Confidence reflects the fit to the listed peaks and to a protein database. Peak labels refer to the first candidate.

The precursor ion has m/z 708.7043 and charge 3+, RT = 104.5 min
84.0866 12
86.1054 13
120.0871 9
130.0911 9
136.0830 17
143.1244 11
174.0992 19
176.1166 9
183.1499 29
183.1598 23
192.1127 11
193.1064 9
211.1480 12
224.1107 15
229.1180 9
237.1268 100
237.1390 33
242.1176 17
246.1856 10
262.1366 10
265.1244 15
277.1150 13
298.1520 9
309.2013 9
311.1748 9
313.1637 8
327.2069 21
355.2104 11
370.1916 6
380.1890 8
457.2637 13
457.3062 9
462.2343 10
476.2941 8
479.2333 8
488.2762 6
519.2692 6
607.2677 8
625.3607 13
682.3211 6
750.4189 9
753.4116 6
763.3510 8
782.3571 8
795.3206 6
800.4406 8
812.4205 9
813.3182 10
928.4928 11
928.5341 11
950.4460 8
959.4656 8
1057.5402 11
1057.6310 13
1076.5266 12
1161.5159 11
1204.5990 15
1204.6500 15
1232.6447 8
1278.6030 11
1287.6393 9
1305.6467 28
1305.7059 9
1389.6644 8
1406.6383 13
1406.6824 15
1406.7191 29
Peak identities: 246.1856 [y2 +VK], 457.2637 [y4 +PN], 625.3607 [y6 +PA], 928.5341 [y8 +FR], 1057.5402 [y9 +E], 1204.6500 [y10 +F], 1305.7059 [y11 +T], 1406.7191 [y12 +T], 753.4116 [y13++ +V], 265.1244 [b2 +TY], 130.0911 [y1-NH3], 1287.6393 [y11-H2O], 1389.6644 [y12-NH3], 237.1268 [a2], 242.1176 [int. SGP], 311.1748 [int. PNV], 380.1890 [int. PAPN]
Peptide matches:
1) TYSGPIVTTFEFRPAPNVK - almost certain
Mods: none
Chemical formula: C99H150N24O28
Theoretical neutral mass: 2123.1051 Da
Matched intensity: 33%
Bonds covered: 10 of 18
Measured neutral mass: 2123.091 Da
Order not shown by the fragments: T1-Y2, S3-I6, F12-R13, P14-A15, P16-N17, V18-K19

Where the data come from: Conditions of this sample: organism: Helicobacter pylori. Enzymatic digestion was performed using trypsin.